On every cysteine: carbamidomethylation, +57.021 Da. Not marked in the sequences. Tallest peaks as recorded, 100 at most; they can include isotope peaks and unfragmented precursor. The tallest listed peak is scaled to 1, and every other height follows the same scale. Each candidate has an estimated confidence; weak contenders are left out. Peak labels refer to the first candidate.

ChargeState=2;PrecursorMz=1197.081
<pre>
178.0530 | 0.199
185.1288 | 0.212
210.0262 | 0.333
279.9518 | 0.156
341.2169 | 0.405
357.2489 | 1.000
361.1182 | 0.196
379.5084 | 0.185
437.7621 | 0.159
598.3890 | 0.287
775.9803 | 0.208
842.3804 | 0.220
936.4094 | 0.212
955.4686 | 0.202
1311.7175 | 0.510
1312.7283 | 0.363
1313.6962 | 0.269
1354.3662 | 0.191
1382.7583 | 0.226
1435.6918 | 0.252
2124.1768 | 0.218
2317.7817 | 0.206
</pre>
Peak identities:
y3+ +PLK 357.2489
y6+ +GAI 598.3890
y12+ 1311.7175
y13+ +A 1382.7583
b2+ +IA 185.1288
internal ACE 361.1182
y12+ M+1 1312.7283
Peptide call: IASYTDACEAPVAMWEGAIPLK
ID confidence: tentative

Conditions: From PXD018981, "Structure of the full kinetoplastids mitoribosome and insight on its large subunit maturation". The study covers Leishmania tarentolae and Trypanosoma cruzi cruzi. Protein digestion was performed with trypsin. Analysis was carried out on Q Exactive.